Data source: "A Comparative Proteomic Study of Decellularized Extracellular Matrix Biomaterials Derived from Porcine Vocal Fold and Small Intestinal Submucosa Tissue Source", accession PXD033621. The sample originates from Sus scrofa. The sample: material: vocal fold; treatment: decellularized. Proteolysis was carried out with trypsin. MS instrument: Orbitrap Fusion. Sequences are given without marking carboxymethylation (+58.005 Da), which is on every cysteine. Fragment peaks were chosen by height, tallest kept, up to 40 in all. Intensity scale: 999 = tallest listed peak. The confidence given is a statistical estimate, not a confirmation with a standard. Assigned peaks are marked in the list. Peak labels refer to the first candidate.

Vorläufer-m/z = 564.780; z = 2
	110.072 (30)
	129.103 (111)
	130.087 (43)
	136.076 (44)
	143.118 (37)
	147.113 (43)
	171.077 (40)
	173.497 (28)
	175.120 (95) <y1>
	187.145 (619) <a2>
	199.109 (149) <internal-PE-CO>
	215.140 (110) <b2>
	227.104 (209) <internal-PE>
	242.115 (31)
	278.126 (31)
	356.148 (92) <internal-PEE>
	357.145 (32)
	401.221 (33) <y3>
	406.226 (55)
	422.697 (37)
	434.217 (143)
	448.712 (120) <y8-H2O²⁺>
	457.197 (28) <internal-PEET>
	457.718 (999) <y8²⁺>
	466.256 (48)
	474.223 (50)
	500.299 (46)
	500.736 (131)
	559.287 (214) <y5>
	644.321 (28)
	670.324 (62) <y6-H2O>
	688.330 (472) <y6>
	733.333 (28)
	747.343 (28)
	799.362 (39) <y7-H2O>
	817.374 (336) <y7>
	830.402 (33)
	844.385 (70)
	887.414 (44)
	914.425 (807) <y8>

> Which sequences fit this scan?
* TLPEETGPER, 99%

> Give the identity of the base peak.
The ion observed at m/z 457.718 is y8²⁺. It represents the last 8 residues (PEETGPER), charge 2+.